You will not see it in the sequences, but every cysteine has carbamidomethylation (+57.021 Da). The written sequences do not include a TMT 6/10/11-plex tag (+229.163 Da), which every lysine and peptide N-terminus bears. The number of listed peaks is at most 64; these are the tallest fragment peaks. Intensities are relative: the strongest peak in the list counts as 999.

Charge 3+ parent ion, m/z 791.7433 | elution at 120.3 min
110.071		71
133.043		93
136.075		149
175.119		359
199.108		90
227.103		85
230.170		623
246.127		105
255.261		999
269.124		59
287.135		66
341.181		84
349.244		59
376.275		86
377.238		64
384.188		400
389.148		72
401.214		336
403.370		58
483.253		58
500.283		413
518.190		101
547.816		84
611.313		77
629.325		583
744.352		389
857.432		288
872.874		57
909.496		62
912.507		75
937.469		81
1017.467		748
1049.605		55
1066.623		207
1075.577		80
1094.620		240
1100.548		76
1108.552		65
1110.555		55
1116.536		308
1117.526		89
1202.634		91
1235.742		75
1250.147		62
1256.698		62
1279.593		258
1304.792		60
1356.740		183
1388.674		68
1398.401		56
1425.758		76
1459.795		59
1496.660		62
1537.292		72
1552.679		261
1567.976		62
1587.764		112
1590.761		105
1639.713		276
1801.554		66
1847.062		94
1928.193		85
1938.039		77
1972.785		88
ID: FKSGSEYVCIDEVPER (0.99)
Mods: only the fixed ones
Molecular formula: C99[13C]8H167N23[15N]2O33S
Precursor error: -0.3 ppm
Intensity explained: 66%
Backbone bonds with an ion: 12 of 15
From protein: Uncharacterized protein (MGAL_10B064882, A0A8B6D8W8)
Residues: 178-193
Species: Mytilus galloprovincialis
Precursor neutral mass: 2372.208 Da
Order not fixed by the main ion series: G4-E6, P14-E15
Assignments: 133.043 -> Imm-C(cam) | 136.075 -> Imm-Y | 175.119 -> y1 | 199.108 -> internal PE-CO | 227.103 -> internal PE | 230.170 -> whole tag | 287.135 -> y2-NH3 | 349.244 -> a1 | 377.238 -> b1 | 384.188 -> y3-NH3 | 389.148 -> internal CID | 401.214 -> y3 | 483.253 -> y4-NH3 | 500.283 -> y4 | 518.190 -> internal CIDE | 547.816 -> b6^2 | 611.313 -> y5-H2O | 629.325 -> y5 | 744.352 -> y6 | 857.432 -> y7 | 937.469 -> b12^2 | 1017.467 -> y8 | 1066.623 -> a6 | 1094.620 -> b6 | 1116.536 -> y9 | 1279.593 -> y10 | 1356.740 -> b8 | 1552.679 -> y13 | 1639.713 -> y14

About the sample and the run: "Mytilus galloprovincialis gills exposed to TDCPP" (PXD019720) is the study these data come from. The sample originates from Mytilus galloprovincialis. Sample details: run type: fraction series; material: gills; mixed conditions: control, solvent control (acetone) and TDCPP 10 µg/L at 7 and 28 days; extract: high pH reversed-phase peptide fraction; fraction: fraction 4. Protease used: trypsin. The data come from LTQ Orbitrap Elite.